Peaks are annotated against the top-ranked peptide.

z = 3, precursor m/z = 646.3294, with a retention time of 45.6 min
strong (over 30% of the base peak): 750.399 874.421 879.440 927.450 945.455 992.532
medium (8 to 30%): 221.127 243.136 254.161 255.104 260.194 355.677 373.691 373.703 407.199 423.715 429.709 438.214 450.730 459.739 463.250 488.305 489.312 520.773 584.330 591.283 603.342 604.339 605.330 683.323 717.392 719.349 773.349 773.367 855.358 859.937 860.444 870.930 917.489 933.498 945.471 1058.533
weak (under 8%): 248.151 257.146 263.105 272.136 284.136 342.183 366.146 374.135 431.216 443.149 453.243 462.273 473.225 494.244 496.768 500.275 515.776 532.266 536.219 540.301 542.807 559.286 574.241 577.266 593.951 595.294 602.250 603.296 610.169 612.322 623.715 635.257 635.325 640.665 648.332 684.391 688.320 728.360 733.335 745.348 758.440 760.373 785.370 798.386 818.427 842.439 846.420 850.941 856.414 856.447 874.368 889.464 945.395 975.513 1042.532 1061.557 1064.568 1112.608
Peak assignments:
| m/z | ion |
|---|---|
| 750.399 | y6 |
| 945.455 | b8 |
| 879.440 | y7 |
| 874.421 | b7 |
| 992.532 | y8 |
| 927.450 | b8-H2O |
| 860.444 | y14^2+ M+1 |
| 260.194 | y2 |
| 773.367 | b6 |
| 603.342 | y5 |
| 859.937 | y14^2+ |
| 254.161 | int RP |
| 488.305 | y4 |
| 520.773 | b9-H2O^2+ |
| 1058.533 | b9 |
| 496.768 | y8^2+ |
| 473.225 | b8^2+ |
| 850.941 | y14-H2O^2+ |
| 846.420 | a7 |
| 431.216 | y7-H2O^2+ |
| 856.414 | b7-H2O |
| 272.136 | int DR |
| 975.513 | y8-NH3 |
| 640.665 | parent-NH3^3+ |
| 284.136 | int PW |
Sequences that fit:
  AFDRPWTALEFDDLLK (0.99)
Chemical formula: C91H133N21O26 | Calculated mass: 1935.9731 Da | Error: -3.5 ppm | Share of listed intensity explained: 48% | Bond coverage: 9 of 15 | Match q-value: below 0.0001 | Measured neutral mass: 1935.966 Da

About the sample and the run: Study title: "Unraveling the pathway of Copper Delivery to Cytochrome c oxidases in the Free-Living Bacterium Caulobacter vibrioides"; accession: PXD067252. The sample originates from Caulobacter vibrioides NA1000. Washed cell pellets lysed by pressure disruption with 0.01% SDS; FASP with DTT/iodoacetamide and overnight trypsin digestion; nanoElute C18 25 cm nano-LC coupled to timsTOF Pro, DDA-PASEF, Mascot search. Sample details: strain: NA1000; material: whole cells. The digest was prepared with trypsin. The mass spectrometer was timsTOF Pro.